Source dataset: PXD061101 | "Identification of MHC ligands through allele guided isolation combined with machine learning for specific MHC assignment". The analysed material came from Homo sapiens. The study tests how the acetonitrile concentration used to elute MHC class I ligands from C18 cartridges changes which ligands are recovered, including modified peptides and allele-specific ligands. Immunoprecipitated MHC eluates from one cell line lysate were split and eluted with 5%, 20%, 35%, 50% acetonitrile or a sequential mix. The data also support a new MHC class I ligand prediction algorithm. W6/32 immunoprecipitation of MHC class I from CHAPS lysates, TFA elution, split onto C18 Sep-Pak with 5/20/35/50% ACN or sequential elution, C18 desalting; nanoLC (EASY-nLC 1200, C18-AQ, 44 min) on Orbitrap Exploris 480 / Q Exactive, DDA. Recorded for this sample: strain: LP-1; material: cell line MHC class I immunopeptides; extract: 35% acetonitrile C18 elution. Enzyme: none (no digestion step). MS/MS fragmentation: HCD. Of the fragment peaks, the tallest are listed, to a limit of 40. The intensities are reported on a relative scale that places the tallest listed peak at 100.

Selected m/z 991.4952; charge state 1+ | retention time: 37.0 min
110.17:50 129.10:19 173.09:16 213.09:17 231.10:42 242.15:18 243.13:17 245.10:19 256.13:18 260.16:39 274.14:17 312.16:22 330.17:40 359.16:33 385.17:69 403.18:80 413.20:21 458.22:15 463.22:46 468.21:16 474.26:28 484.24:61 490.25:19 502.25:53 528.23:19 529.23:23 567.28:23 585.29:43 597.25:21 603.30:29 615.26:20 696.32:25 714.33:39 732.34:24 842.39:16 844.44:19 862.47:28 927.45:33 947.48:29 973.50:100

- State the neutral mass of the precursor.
  It is 990.488 Da, since (m/z − 1.00728) × 1 gives that value.

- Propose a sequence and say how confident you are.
  1. TATEVTEQL, almost certain

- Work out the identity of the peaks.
  y2 +QL: 260.16
y4 +TE: 490.25
b2 +TA: 173.09
b3 +T: 274.14
b4 +E: 403.18
b5 +V: 502.25
b6 +T: 603.30
b7 +E: 732.34
y2-H2O: 242.15
b4-H2O: 385.17
b5-H2O: 484.24
b6-H2O: 585.29
b7-H2O: 714.33
b8-H2O: 842.39
a5: 474.26
internal TE-H2O: 213.09
internal TE: 231.10
internal TEV-H2O: 312.16
internal TEV: 330.17
internal TEQ: 359.16
internal VTEQ: 458.22

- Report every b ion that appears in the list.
  b2, b3, b4, b5, b6 and b7.

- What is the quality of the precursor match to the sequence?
  A theoretical m/z of 991.4942 puts the error at +1.0 ppm.

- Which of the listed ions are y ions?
  y2 and y4.